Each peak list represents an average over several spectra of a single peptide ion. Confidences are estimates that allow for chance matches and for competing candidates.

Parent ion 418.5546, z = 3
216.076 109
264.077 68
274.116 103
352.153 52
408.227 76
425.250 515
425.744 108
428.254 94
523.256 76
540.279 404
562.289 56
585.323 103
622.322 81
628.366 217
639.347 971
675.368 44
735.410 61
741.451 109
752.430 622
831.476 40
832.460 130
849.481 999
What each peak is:
425.250	y3 +HIR
540.279	y4 +D
639.347	y5 +V
752.430	y6 +I
849.481	y7 +P
274.116	b2 +LC[Carbamidomethyl]
408.227	y3-NH3
523.256	y4-NH3
622.322	y5-NH3
735.410	y6-NH3
831.476	y7-H2O
832.460	y7-NH3
352.153	int. VDH
562.289	int. PIVDH
675.368	int. PIVDHI
Proposed peptide: LC[Carbamidomethyl]MPIVDHIR, almost certain, 99%
Calculated monoisotopic mass: 1252.6420 Da | Cleavages seen: 6 of 9 | From protein: 15-cis-phytoene desaturase, chloroplastic/chromoplastic (PDS1, P49086) | Location: 313-322 | Organism: Zea mays | Stretches of unproven order: L1-C2, H8-R10

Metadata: The sample was prepared from Zea mays. Fragment ions were generated by CID.